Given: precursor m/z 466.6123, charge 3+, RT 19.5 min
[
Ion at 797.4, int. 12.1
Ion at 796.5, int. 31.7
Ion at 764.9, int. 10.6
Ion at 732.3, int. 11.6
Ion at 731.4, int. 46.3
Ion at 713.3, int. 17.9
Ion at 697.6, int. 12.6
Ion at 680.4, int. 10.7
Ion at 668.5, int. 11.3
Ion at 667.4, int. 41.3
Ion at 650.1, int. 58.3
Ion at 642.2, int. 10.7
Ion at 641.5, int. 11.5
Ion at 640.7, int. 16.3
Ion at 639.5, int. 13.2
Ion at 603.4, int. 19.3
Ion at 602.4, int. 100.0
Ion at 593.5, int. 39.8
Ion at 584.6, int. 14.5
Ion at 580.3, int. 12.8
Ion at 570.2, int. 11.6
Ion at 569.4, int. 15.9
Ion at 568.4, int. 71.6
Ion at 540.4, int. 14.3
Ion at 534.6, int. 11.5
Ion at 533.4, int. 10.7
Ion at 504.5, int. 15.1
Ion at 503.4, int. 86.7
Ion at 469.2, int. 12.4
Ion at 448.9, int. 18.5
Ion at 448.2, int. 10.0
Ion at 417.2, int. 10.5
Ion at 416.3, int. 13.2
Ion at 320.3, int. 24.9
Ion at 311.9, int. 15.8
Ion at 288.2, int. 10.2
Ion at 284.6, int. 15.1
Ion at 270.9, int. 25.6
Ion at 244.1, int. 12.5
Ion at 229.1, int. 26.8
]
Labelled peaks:
- y2 +IR, 288.2
- y3 +Q, 416.3
- y4 +S, 503.4
- y5 +V, 602.4
- y6 +E, 731.4
- y10++, 593.5
- y11++ +L, 650.1
- b5, 568.4
- b6 +V, 667.4
- b7 +E, 796.5
- b8++ +V, 448.2
- a5, 540.4
- y4 isotope, 504.5
- b5 isotope, 569.4
- y5 isotope, 603.4
- b6 isotope, 668.5
- y6 isotope, 732.3
- b7 isotope, 797.4
Peptide matches: {"VLRAQVEVSQIR": "high, 99%"}
Mods: none
Error: +0.0 ppm
Matched intensity: 65%
Bonds covered: 8 of 11
Protein: Myosin-4 (unc-54, P02566)
Residues: 1567-1578
Observed mass: 1396.815 Da

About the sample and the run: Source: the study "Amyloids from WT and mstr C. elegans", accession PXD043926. This one is from Caenorhabditis elegans. Digestion of the proteins employed trypsin. Instrument: Orbitrap Fusion Lumos, HCD. Expect fragment mass errors of up to 0.5 m/z.